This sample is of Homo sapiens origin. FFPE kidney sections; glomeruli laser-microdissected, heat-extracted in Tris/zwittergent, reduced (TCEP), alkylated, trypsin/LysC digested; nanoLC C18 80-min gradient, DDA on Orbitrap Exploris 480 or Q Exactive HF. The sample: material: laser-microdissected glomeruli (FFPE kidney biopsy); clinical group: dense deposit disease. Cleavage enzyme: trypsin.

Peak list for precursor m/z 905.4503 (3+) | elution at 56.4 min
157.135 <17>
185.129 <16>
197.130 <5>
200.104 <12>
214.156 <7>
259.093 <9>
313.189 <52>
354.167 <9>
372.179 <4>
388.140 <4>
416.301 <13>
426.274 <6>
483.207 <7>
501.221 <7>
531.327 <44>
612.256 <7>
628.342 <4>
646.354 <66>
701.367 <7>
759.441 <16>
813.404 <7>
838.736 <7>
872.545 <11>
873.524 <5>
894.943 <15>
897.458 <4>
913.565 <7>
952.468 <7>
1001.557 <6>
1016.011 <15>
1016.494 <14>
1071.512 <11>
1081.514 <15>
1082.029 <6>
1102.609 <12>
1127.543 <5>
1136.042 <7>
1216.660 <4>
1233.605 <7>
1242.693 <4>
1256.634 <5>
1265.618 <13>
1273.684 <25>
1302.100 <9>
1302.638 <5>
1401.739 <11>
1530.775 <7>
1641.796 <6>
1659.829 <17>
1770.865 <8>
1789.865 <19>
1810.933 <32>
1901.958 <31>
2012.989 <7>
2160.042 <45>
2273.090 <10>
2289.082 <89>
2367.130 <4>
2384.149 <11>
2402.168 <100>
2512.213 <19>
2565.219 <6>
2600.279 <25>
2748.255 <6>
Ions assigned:
  416.301 y3
  531.327 y4
  646.354 y5
  759.441 y6
  1102.609 y9
  1216.660 y10
  1273.684 y11
  1401.739 y12
  701.367 y12 2+
  1530.775 y13
  1659.829 y14
  894.943 y15 2+
  1901.958 y16
  1016.011 y17 2+
  2160.042 y18
  2289.082 y19
  2402.168 y20
  1265.618 y21 2+
  185.129 b2
  313.189 b3
  426.274 b4
  813.404 b7
  628.342 y5-H2O
  1770.865 y15-H2O
  2012.989 y17-H2O
  1071.512 y18-H2O 2+
  1136.042 y19-H2O 2+
  2384.149 y20-H2O
  2512.213 y21-H2O
  157.135 a2
  200.104 internal AQ
  259.093 internal EE
  354.167 internal LEE-H2O
  372.179 internal LEE
  388.140 internal EEE
  501.221 internal LEEE
Candidate sequences:
1. IAQLEEELEEEQGNTELIN(deam)DRLK [99%]
Molecular formula: C114H188N30O46
Calculated mass: 2713.3294 Da
Cleavages seen: 17 of 22
Species: Homo sapiens
Stretches of unproven order: I1-A2, T15-L17, R21-K23